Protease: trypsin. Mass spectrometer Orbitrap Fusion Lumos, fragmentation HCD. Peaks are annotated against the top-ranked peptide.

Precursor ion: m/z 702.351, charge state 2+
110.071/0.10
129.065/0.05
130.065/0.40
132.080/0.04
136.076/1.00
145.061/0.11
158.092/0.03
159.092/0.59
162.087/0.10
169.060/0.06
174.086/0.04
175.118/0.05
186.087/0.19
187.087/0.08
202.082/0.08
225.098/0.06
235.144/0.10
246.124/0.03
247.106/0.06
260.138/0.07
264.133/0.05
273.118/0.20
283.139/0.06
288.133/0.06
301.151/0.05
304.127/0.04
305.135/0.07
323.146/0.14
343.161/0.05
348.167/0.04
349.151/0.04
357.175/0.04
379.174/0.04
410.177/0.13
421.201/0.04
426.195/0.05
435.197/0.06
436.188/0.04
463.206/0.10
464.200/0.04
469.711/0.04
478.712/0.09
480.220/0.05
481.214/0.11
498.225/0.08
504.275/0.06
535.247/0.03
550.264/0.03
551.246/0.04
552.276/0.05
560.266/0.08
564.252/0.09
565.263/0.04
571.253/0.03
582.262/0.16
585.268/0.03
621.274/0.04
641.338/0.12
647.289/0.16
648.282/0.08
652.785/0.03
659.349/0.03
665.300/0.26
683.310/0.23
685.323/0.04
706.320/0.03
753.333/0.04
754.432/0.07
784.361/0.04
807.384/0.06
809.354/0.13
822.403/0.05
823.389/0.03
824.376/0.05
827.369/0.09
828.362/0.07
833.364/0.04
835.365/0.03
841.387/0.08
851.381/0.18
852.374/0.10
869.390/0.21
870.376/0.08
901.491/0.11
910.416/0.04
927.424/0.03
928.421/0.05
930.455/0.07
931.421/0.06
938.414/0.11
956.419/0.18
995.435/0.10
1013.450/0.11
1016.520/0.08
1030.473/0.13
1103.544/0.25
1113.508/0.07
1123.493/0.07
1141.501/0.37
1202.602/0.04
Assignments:
175.118  y1 +R
504.275  y4 +SLE
641.338  y5 +H
754.432  y6 +L
901.491  y7 +F
1016.520  y8 +N[Deamidated]
1103.544  y9 +S
552.276  y9++
1202.602  y10 +V
202.082  b2 +NS
301.151  b3 +V
158.092  y1-NH3
283.139  b3-H2O
174.086  a2
110.071  immonium H
Likeliest peptide: NSVSN[Deamidated]FLHSLER
Certainty: 90%
Lower-ranked matches: none found
Mods: deamidation on N5 | Elemental formula: C60H94N18O21 | Theoretical neutral mass: 1402.6841 Da | Share of listed intensity explained: 12% | Cleavages seen: 8 of 11 | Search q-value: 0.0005